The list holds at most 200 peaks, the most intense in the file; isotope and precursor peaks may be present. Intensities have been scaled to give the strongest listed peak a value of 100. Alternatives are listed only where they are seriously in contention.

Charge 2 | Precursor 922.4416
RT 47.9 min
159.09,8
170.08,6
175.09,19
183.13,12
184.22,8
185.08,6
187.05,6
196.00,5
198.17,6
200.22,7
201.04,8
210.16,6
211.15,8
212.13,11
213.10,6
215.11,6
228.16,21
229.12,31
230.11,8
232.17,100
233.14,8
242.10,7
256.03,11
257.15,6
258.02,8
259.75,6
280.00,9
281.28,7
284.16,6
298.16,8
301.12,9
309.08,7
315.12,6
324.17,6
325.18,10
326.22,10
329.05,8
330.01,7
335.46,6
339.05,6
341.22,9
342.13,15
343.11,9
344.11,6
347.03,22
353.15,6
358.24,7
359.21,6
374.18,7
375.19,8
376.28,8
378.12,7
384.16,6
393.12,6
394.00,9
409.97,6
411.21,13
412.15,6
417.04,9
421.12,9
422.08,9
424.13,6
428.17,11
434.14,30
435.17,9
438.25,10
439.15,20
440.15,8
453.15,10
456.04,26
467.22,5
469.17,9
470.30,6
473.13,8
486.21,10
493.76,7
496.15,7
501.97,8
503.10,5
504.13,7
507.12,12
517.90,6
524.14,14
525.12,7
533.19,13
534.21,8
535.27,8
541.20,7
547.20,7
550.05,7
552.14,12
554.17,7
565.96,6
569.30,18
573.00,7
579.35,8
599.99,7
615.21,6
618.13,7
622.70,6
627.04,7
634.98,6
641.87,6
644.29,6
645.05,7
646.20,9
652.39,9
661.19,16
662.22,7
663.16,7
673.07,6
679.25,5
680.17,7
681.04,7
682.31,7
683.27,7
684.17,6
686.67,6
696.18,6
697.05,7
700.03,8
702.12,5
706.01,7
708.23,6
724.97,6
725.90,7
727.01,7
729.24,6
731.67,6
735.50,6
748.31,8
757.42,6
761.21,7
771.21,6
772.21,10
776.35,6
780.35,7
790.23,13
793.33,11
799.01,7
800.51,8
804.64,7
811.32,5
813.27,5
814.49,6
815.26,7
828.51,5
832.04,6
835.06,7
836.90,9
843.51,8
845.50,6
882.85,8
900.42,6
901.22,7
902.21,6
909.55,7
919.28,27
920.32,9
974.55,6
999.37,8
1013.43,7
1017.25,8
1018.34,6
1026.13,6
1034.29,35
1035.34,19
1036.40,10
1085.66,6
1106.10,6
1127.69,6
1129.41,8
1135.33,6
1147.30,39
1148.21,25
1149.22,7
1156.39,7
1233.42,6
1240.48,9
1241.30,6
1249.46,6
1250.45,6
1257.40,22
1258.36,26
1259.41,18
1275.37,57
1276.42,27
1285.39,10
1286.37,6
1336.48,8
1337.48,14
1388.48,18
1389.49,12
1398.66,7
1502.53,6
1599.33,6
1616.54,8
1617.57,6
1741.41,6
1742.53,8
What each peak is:
y2+ 232.17
y11+ 1275.37
y10+ 1147.30
y9+ 1034.29
y4+ 434.14
y11+ iso1 1276.42
y8+ 919.28
y11-NH3+ 1258.36
b4+ 456.04
y10+ iso1 1148.21
y3+ 347.03
y11-H2O+ 1257.40
b2+ 228.16
b4-NH3+ 439.15
y9+ iso1 1035.34
y1+ 175.09
y12+ 1388.48
y11-NH3+ iso1 1259.41
b5+ 569.30
y6+ 661.19
b3+ 342.13
y7+ 790.23
y5+ 533.19
b5-NH3+ 552.14
y12+ iso1 1389.49
a4+ 428.17
b7-NH3+ 793.33
b3-NH3+ 325.18
b4-H2O+ 438.25
y7-H2O+ 772.21
y8+ iso1 920.32
y4+ iso1 435.17
y4-NH3+ 417.04
y10-H2O+ 1129.41
y14+ 1616.54
b4-NH3+ iso1 440.15
y9-NH3+ 1017.25
y3-H2O+ 329.05
y6+ iso1 662.22
y8-H2O+ 901.22
a5+ 541.20
b6-NH3+ 680.17
y13+ 1502.53
y9-NH3+ iso1 1018.34
b3-H2O+ 324.17
y14+ iso1 1617.57
b6-H2O+ 679.25
Call: LNNNIQLDEEQVSN(deam)GR
ID confidence: confident, 98%
Molecular formula: C74H122N24O31
Mass error: -1.2 ppm
Bonds covered: 14 of 15
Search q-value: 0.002
Species: Plasmodium berghei
Neutral mass: 1842.869 Da
Residues the ladder does not order: L1-N2

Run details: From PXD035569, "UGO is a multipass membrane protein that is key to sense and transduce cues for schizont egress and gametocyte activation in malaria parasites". In terms of species, the sample is from Plasmodium berghei ANKA. Sample details: strain: ANKA; material: purified gametocytes; extract: co-immunoprecipitation, on-bead trypsin digest. The peptides result from digestion with trypsin. Mass spectrometer used: Orbitrap Fusion Lumos. Fragment tolerance: 0.5 m/z.